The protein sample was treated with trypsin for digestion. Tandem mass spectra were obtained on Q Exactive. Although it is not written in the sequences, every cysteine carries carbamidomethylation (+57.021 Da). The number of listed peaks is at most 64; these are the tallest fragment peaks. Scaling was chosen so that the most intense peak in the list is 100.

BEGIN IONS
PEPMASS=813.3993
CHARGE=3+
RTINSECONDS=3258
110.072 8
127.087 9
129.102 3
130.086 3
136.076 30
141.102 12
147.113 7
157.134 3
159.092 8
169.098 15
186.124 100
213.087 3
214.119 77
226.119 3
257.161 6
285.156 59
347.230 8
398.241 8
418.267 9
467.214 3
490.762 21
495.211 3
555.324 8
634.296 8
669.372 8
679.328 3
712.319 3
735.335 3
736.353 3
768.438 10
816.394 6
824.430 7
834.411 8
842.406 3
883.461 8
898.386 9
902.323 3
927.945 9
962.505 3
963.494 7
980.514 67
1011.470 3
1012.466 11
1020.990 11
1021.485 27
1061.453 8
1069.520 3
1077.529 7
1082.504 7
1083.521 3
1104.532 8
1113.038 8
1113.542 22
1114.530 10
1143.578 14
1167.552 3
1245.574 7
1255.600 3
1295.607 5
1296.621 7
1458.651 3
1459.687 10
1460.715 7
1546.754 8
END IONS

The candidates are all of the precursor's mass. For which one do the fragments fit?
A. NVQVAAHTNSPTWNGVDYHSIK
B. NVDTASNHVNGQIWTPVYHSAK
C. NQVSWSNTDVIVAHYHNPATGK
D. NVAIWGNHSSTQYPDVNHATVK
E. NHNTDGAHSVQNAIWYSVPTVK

D, which is NVAIWGNHSSTQYPDVNHATVK. In terms of matched b and y ions, the counts are 4 for A, 3 for B, 1 for C, 21 for D and 3 for E.

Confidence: 99%
Marked peaks: 110.07 immonium H, 129.10 y1-H2O, 130.09 y1-NH3, 136.08 immonium Y, 147.11 y1, 159.09 immonium W, 186.12 a2, 213.09 internal PD, 214.12 b2, 257.16 a3, 285.16 b3, 347.23 y3, 398.24 b4, 418.27 y4, 490.76 y9^2, 495.21 internal WGNH, 555.32 y5, 634.30 internal PDVNHA, 669.37 y6, 768.44 y7, 842.41 y15^2, 883.46 y8, 927.95 y17^2, 962.51 y9-H2O, 963.49 y9-NH3, 980.51 y9, 1012.47 y18-NH3^2, 1020.99 y18^2, 1021.49 y18^2+i, 1077.53 y19^2, 1104.53 y20-NH3^2, 1113.04 y20^2, 1143.58 y10, 1167.55 b11, 1295.61 b12, 1296.62 b12+i, 1546.75 y14